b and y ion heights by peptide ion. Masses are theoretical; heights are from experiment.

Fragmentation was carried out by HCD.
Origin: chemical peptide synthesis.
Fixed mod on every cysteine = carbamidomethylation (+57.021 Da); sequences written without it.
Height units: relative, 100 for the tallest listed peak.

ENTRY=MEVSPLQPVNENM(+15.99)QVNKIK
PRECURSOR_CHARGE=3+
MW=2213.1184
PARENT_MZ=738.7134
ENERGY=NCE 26
mass/charge & rel. int. (%) & annotation \\
147.113 & 7 & y1 \\
260.197 & 2 & y2 \\
261.090 & 100 & b2 \\
360.159 & 24 & b3 \\
447.191 & 15 & b4 \\
502.335 & 7 & y4 \\
544.244 & 2 & b5 \\
560.295 & 3 & y9(2+) \\
601.403 & 2 & y5 \\
657.328 & 3 & b6 \\
715.377 & 52 & y12(2+) \\
779.406 & 12 & y13(2+) \\
785.386 & 6 & b7 \\
835.948 & 6 & y14(2+) \\
884.475 & 100 & y15(2+) \\
927.991 & 66 & y16(2+) \\
977.525 & 47 & y17(2+) \\
990.540 & 5 & y8 \\
1042.046 & 9 & y18(2+) \\
1119.583 & 4 & y9 \\
1233.626 & 9 & y10 \\
1429.747 & 34 & y12 \\

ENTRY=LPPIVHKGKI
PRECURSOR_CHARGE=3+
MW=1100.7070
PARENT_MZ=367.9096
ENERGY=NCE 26
mass/charge & rel. int. (%) & annotation \\
132.102 & 3 & y1 \\
211.144 & 26 & b2 \\
260.197 & 3 & y2 \\
291.690 & 2 & y5(2+) \\
308.197 & 2 & b3 \\
317.218 & 4 & y3 \\
341.224 & 3 & y6(2+) \\
397.766 & 5 & y7(2+) \\
445.313 & 11 & y4 \\
446.292 & 100 & y8(2+) \\
485.813 & 3 & b9(2+) \\
494.819 & 75 & y9(2+) \\
582.372 & 13 & y5 \\
681.441 & 28 & y6 \\
794.525 & 9 & y7 \\
891.577 & 8 & y8 \\

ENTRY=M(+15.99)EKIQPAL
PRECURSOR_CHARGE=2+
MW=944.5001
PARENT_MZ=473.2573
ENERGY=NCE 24
mass/charge & rel. int. (%) & annotation \\
132.102 & 14 & y1 \\
203.139 & 3 & y2 \\
277.085 & 4 & b2 \\
300.192 & 63 & y3 \\
323.665 & 8 & b5(2+) \\
372.191 & 56 & b6(2+) \\
405.180 & 2 & b3 \\
407.710 & 100 & b7(2+) \\
428.250 & 2 & y4 \\
518.264 & 5 & b4 \\
646.323 & 71 & b5 \\
669.429 & 5 & y6 \\
814.413 & 21 & b7 \\

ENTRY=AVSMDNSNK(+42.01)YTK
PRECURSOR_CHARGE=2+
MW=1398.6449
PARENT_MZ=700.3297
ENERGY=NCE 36
mass/charge & rel. int. (%) & annotation \\
147.113 & 23 & y1 \\
171.113 & 91 & b2 \\
248.160 & 33 & y2 \\
258.145 & 55 & b3 \\
411.224 & 47 & y3 \\
504.212 & 2 & b5 \\
581.329 & 36 & y4 \\
695.372 & 31 & y5 \\
782.404 & 46 & y6 \\
819.330 & 14 & b8 \\
896.447 & 52 & y7 \\
1011.474 & 100 & y8 \\
1142.515 & 22 & y9 \\
1229.547 & 58 & y10 \\

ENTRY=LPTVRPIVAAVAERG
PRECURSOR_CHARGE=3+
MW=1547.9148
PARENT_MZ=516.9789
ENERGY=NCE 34
mass/charge & rel. int. (%) & annotation \\
181.095 & 1 & y3(2+) \\
211.144 & 8 & b2 \\
232.140 & 5 & y2 \\
266.148 & 5 & y5(2+) \\
332.711 & 15 & b6(2+) \\
361.183 & 7 & y3 \\
389.253 & 2 & b7(2+) \\
432.220 & 38 & y4 \\
438.787 & 3 & b8(2+) \\
474.305 & 2 & b9(2+) \\
531.289 & 27 & y5 \\
567.361 & 2 & b5 \\
569.838 & 4 & y11(2+) \\
602.326 & 27 & y6 \\
619.372 & 19 & y12(2+) \\
664.414 & 12 & b6 \\
669.896 & 94 & y13(2+) \\
673.363 & 31 & y7 \\
718.423 & 100 & y14(2+) \\
737.449 & 2 & b14(2+) \\
772.431 & 5 & y8 \\
777.498 & 4 & b7 \\
876.567 & 3 & b8 \\
947.604 & 3 & b9 \\
982.568 & 8 & y10 \\
1018.641 & 2 & b10 \\

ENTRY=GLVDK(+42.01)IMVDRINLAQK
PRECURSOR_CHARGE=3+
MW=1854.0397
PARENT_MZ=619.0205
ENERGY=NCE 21
mass/charge & rel. int. (%) & annotation \\
171.113 & 22 & b2 \\
270.181 & 12 & b3 \\
385.208 & 4 & b4 \\
479.277 & 5 & y8(2+) \\
528.812 & 10 & y9(2+) \\
555.314 & 5 & b5 \\
573.336 & 1 & y5 \\
585.321 & 2 & b10(2+) \\
594.332 & 20 & y10(2+) \\
650.874 & 21 & y11(2+) \\
668.398 & 4 & b6 \\
735.927 & 16 & y12(2+) \\
793.440 & 100 & y13(2+) \\
799.438 & 3 & b7 \\
842.974 & 90 & y14(2+) \\